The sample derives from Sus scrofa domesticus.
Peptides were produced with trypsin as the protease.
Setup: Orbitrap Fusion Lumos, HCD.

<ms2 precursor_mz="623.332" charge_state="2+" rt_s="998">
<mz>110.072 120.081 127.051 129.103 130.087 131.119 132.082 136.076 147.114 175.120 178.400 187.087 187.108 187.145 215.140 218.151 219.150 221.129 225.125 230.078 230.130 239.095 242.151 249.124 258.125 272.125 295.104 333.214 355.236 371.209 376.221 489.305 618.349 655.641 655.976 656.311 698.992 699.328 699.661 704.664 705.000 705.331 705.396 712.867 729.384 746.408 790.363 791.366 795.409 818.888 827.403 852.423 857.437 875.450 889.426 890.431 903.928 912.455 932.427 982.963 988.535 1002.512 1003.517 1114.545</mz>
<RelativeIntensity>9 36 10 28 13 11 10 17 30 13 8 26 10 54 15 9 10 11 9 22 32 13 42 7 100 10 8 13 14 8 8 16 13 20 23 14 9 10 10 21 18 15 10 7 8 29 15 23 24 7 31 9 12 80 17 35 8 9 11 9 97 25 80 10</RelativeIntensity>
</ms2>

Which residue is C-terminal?
Lysine, written K.

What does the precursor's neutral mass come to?
1244.649 Da, the result of (m/z minus 1.00728) times 2.

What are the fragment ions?
y1 +K: 147.114
y3 +SV: 333.214
y5 +GV: 489.305
y6 +E: 618.349
y7 +Q: 746.408
y8 +E: 875.450
y9 +I: 988.535
b2 +AW: 258.125
b3 +I: 371.209
y1-H2O: 129.103
y1-NH3: 130.087
y7-NH3: 729.384
y8-H2O: 857.437
a2: 230.130

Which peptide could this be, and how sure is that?
AWIEQEGVSVK, probability 99%

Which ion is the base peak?
m/z 258.125: b2, the first 2 residues (AW), charge 1+.

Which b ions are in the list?
b2 and b3.